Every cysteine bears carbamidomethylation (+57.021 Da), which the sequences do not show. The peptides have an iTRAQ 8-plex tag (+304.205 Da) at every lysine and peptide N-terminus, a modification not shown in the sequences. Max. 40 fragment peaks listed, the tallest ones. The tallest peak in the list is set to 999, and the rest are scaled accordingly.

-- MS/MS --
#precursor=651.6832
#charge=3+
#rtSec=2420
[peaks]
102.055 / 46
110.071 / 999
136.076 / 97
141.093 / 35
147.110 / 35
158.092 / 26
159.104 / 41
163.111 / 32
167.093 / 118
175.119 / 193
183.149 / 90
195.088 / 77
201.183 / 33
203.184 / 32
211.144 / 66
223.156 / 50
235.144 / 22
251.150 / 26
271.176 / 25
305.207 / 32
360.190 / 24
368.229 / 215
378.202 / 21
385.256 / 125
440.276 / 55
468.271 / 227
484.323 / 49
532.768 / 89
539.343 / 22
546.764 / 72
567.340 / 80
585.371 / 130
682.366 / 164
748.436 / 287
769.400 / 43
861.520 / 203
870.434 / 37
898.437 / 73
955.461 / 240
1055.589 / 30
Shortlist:
  YVDSEGHLYTVPIR 99%
Formula: C82[13C]7H137N22[15N]O26
Calculated mass: 1952.0310 Da
Mass error: -1.7 ppm
Cleavages seen: 12 of 13
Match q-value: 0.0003
Order not fixed by the main ion series: P12-I13
Labelled peaks: 102.055 -> imm. E | 110.071 -> imm. H | 136.076 -> imm. Y | 158.092 -> y1-NH3 | 167.093 -> internal-GH-CO | 175.119 -> y1 | 183.149 -> internal-PI-CO | 195.088 -> internal-GH | 211.144 -> internal-PI | 223.156 -> internal-HL-CO | 251.150 -> internal-HL | 271.176 -> y2-NH3 | 360.190 -> internal-LYT-H2O | 368.229 -> y3-NH3 | 378.202 -> internal-LYT | 385.256 -> y3 | 440.276 -> a1 | 468.271 -> b1 | 484.323 -> y4 | 539.343 -> a2 | 546.764 -> b7^2 | 567.340 -> b2 | 585.371 -> y5 | 682.366 -> b3 | 748.436 -> y6 | 769.400 -> b4 | 861.520 -> y7 | 898.437 -> b5 | 955.461 -> b6 | 1055.589 -> y9

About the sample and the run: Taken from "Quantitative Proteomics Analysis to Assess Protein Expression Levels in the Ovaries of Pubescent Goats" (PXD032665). Sample source (organism): Capra hircus. Conditions of this sample: strain: Anhui white goat; material: ovary; itraq mix: prepubertal and pubertal ovaries. For digestion, trypsin was used. Note that the instrument was Q Exactive HF.